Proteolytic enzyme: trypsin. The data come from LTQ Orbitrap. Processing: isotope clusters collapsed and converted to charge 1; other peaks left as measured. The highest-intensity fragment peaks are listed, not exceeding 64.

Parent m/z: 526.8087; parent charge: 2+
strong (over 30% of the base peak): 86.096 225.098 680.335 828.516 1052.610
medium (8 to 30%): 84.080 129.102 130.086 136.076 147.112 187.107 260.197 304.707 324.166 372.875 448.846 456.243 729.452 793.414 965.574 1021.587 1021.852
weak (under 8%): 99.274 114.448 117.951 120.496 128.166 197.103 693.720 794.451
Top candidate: SHVENIIIK (secure)
Modified residues: none
Chemical formula: C47H81N13O14
Calculated mass: 1051.6026 Da
Precursor error: +0.2 ppm
Matched intensity: 81%
Cleavages seen: 6 of 8
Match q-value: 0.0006
Organism: Treponema denticola
Observed mass: 1051.603 Da
Order not shown by the fragments: E4-I6
Fragment assignments: 84.080 = imm. K-NH3 | 86.096 = imm. L/I | 129.102 = y1-H2O | 130.086 = y1-NH3 | 147.112 = y1 | 197.103 = a2 | 225.098 = b2 | 260.197 = y2 | 324.166 = b3 | 456.243 = internal-VENI | 680.335 = b6 | 729.452 = y6 | 793.414 = b7 | 828.516 = y7 | 965.574 = y8 | 1052.610 = precursor